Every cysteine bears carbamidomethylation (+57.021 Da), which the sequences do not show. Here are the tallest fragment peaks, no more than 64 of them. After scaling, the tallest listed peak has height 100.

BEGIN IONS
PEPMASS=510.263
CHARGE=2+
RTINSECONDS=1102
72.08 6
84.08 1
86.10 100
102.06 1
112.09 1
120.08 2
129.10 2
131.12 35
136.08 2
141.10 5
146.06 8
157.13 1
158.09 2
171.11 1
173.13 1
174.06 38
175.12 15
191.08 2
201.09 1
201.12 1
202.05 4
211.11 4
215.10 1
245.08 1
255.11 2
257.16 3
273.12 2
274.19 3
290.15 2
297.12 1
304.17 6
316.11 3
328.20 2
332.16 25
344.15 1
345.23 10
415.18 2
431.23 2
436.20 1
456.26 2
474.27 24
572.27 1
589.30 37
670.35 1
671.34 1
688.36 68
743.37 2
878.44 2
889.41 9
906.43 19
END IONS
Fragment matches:
  175.12 y1 +R
  274.19 y2 +V
  345.23 y3 +A
  474.27 y4 +E
  589.30 y5 +D
  688.36 y6 +V
  906.43 y7 +W[+31.9898]
  332.16 b2 +LW[+31.9898]
  431.23 b3 +V
  158.09 y1-NH3
  257.16 y2-NH3
  328.20 y3-NH3
  456.26 y4-H2O
  572.27 y5-NH3
  670.35 y6-H2O
  671.34 y6-NH3
  889.41 y7-NH3
  304.17 a2
  171.11 AV internal
  201.09 EA internal
  215.10 VD internal
  245.08 DE internal
  316.11 DEA internal
  344.15 VDE internal
  415.18 VDEA internal
  72.08 Imm-V
  86.10 Imm-L/I
  102.06 Imm-E
  112.09 Imm-R-NH3
First choice: LW[+31.9898]VDEAVR - fairly high, 90%
Modified residues: dioxidation on W2 | Chemical formula: C45H70N12O15 | Monoisotopic mass: 1018.5084 Da | Matched intensity: 75% | Cleavages seen: 7 of 7 | Source protein: Epiplakin (EPPK1, P58107) | Position in protein: 337-344 | Protein's organism: Homo sapiens | Residues the ladder does not order: none

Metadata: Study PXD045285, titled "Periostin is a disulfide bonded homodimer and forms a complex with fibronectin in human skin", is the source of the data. The origin of the sample is Homo sapiens. Conditions of this sample: material: skin; fraction: upper gel band. Proteolytic enzyme: trypsin. The instrument in this experiment was Orbitrap Eclipse; ions were fragmented by HCD.